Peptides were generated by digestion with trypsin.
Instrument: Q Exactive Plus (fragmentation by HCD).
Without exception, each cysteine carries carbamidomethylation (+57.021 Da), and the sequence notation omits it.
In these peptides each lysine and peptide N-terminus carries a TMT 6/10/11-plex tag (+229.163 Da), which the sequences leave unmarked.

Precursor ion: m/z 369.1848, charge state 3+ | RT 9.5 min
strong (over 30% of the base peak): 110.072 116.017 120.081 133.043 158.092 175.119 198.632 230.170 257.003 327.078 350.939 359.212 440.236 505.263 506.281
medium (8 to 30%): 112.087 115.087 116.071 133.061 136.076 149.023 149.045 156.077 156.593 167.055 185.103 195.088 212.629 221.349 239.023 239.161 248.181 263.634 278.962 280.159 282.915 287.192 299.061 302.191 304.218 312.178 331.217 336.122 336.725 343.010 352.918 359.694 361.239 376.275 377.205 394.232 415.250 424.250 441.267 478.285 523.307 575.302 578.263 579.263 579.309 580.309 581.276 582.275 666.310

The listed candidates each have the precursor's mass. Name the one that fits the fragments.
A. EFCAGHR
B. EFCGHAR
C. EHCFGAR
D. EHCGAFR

Option A: EFCAGHR. The counts of b and y ions that match are 8 for A, 5 for B, 2 for C and 2 for D.

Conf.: 99%
Fragment ions:
175.119	y1+
120.081	imm. F
359.212	b1+
440.236	y4+
110.072	imm. H
133.043	imm. C(cam)
506.281	b2+
230.170	whole tag
158.092	y1-NH3+
112.087	imm. R-NH3
666.310	b3+
156.593	y2++
331.217	a1+
185.103	y3++
312.178	y2+
478.285	a2+